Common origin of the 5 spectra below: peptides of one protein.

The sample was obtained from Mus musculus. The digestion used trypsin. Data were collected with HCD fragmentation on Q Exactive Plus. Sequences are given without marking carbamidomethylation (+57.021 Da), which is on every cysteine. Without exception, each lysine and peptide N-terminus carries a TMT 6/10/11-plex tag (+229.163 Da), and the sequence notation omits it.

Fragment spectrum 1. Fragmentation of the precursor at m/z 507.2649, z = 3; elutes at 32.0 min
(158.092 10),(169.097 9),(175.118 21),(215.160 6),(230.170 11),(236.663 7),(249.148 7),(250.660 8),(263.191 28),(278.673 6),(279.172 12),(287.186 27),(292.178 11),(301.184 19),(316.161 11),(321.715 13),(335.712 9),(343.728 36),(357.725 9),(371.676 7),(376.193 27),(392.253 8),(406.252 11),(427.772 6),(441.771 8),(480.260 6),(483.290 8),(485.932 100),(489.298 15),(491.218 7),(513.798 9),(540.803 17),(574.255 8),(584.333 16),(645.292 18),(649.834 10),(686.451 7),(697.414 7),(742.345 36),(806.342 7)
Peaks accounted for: {"175.12": "y1 +R", "376.19": "y3 +NS", "491.22": "y4 +D", "806.34": "y7 +PAM[+15.9949]", "250.66": "b2 2+ +RN", "301.18": "b3 2+ +T", "357.73": "b4 2+ +L", "406.25": "b5 2+ +P", "441.77": "b6 2+ +A", "158.09": "y1-NH3", "574.26": "y5-CH4SO", "645.29": "y6-CH4SO", "742.35": "y7-CH4SO", "483.29": "b2-NH3", "584.33": "b3-NH3", "292.18": "b3-H2O 2+", "697.41": "b4-NH3", "485.93": "precursor-CH4SO 3+", "230.17": "tag ion"}
Rank 1: RNTLPAM[+15.9949]DNSR
How sure: almost certain

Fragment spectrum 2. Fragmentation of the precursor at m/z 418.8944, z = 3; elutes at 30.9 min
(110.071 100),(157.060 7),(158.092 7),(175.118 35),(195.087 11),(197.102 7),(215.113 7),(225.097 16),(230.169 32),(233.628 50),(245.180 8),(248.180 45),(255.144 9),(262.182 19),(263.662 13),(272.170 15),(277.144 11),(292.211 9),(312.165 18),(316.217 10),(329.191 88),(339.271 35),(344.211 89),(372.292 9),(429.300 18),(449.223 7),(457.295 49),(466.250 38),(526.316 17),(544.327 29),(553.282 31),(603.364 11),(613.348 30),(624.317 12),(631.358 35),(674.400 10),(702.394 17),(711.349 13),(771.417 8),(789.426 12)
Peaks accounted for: {"175.12": "y1 +R", "272.17": "y2 +P", "329.19": "y3 +G", "466.25": "y4 +H", "233.63": "y4 2+", "553.28": "y5 +S", "277.14": "y5 2+", "624.32": "y6 +A", "711.35": "y7 +S", "344.21": "b1 +N", "457.30": "b2 +L", "544.33": "b3 +S", "631.36": "b4 +S", "702.39": "b5 +A", "789.43": "b6 +S", "158.09": "y1-NH3", "255.14": "y2-NH3", "312.17": "y3-NH3", "449.22": "y4-NH3", "526.32": "b3-H2O", "613.35": "b4-H2O", "771.42": "b6-H2O", "316.22": "a1", "429.30": "a2", "603.36": "a4", "674.40": "a5", "195.09": "int HG", "197.10": "int SH-CO", "225.10": "int SH", "110.07": "immonium H", "230.17": "tag ion"}
Rank 1: NLSSASHGPR
How sure: almost certain

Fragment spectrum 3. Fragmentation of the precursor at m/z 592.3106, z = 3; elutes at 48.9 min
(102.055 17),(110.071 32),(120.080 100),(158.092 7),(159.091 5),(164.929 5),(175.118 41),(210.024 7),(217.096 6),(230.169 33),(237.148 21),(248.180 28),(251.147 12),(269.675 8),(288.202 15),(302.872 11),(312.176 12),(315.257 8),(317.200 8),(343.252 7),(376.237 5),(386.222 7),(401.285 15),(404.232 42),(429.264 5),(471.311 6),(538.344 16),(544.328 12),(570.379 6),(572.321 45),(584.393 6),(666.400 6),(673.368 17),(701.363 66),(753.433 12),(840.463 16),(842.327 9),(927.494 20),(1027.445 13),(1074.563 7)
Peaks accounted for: {"175.12": "y1 +R", "288.20": "y2 +L", "401.29": "y3 +L", "538.34": "y4 +H", "269.68": "y4 2+", "666.40": "y5 +Q", "753.43": "y6 +S", "840.46": "y7 +S", "927.49": "y8 +S", "1074.56": "y9 +F", "317.20": "b1 +S", "404.23": "b2 +S", "572.32": "b4 +PA", "701.36": "b5 +E", "158.09": "y1-NH3", "386.22": "b2-H2O", "376.24": "a2", "544.33": "a4", "673.37": "a5", "251.15": "int HL", "102.06": "immonium E", "110.07": "immonium H", "120.08": "immonium F", "230.17": "tag ion"}
Rank 1: SSPAEFSSSQHLLR
How sure: almost certain

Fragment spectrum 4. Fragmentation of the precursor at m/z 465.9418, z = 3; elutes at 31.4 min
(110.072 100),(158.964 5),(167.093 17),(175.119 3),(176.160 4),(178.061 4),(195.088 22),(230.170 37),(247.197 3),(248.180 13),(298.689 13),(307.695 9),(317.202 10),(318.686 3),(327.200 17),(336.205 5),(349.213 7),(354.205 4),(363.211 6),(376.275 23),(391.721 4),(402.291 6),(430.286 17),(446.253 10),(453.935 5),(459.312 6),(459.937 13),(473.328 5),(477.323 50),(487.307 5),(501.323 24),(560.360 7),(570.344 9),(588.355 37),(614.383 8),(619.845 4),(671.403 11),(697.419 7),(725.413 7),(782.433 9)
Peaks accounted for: {"376.28": "y1 +K", "477.32": "y2 +T", "614.38": "y3 +H", "307.70": "y3 2+", "671.40": "y4 +G", "336.21": "y4 2+", "317.20": "b1 +S", "430.29": "b2 +L", "501.32": "b3 +A", "588.36": "b4 +S", "725.41": "b5 +H", "363.21": "b5 2+", "782.43": "b6 +G", "391.72": "b6 2+", "459.31": "y2-H2O", "298.69": "y3-H2O 2+", "327.20": "y4-H2O 2+", "570.34": "b4-H2O", "354.21": "b5-H2O 2+", "402.29": "a2", "473.33": "a3", "560.36": "a4", "697.42": "a5", "459.94": "precursor-H2O 3+", "167.09": "int HG-CO", "195.09": "int HG", "110.07": "immonium H", "230.17": "tag ion"}
Rank 1: SLASHGHTK
How sure: almost certain

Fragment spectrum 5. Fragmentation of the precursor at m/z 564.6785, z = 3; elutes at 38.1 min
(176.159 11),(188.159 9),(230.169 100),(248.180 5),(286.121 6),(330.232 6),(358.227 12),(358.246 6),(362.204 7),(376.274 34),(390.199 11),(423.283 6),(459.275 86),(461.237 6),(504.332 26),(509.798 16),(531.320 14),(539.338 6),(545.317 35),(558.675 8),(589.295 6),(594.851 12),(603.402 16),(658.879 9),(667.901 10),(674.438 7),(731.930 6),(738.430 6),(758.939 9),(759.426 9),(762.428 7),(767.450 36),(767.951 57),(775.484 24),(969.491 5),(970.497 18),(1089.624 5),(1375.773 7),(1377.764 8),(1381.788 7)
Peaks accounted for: {"376.27": "y1 +K", "504.33": "y2 +Q", "603.40": "y3 +V", "674.44": "y4 +A", "775.48": "y5 +T", "667.90": "y8 2+ +KSD", "358.23": "b1 +Q", "358.25": "b2 2+ +K", "459.28": "b4 2+ +SD", "509.80": "b5 2+ +T", "1089.62": "b6 +A", "545.32": "b6 2+", "594.85": "b7 2+ +V", "658.88": "b8 2+ +Q", "330.23": "a1", "558.68": "precursor-H2O 3+", "230.17": "tag ion"}
Rank 1: QKSDTAVQK
How sure: almost certain

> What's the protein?
GRB2-associated-binding protein 2 (Gab2, Q9Z1S8).

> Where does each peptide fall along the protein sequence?
NLSSASHGPR (132-141), SSPAEFSSSQHLLR (142-155), QKSDTAVQK (218-226), SLASHGHTK (268-276), RNTLPAMDNSR (386-396).

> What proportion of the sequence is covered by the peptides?
Residue count: 53 covered of 665 total (8%).